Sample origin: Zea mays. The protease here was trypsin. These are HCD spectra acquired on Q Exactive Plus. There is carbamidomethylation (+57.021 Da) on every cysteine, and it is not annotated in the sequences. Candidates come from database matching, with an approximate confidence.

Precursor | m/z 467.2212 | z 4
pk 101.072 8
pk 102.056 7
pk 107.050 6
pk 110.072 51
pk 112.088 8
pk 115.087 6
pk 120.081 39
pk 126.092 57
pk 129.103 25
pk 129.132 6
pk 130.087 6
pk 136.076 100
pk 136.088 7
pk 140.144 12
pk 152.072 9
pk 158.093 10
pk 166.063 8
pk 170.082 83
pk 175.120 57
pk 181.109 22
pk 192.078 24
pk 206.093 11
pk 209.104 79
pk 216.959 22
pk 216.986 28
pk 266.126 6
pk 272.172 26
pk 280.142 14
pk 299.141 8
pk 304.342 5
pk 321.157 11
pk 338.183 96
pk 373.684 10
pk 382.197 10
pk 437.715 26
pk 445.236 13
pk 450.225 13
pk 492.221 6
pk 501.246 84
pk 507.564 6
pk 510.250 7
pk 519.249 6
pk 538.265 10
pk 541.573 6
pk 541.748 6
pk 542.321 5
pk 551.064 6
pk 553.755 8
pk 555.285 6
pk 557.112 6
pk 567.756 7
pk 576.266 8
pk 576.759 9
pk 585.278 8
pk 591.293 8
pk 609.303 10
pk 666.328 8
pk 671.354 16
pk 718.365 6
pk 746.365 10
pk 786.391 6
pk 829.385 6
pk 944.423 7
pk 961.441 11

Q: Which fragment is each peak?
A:
175.120,y1
338.183,y2
501.246,y3
829.385,y5
209.104,b2
280.142,b3
609.303,b6
746.365,b7
373.684,b7++
437.715,b8++
519.249,b9++
576.266,b10++
158.093,y1-NH3
321.157,y2-NH3
492.221,b5-H2O
591.293,b6-H2O
567.756,b10-NH3++
181.109,a2
718.365,a7
266.126,int(HQ)
101.072,imm(Q)
102.056,imm(E)
110.072,imm(H)
112.088,imm(R-NH3)
136.076,imm(Y)
576.759,b10++ isotope

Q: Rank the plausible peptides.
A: AHAETVHQYNK(+86.00)YYR [99%]

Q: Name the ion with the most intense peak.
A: m/z 136.076 corresponds to imm(Y), i.e. the immonium ion of tyrosine.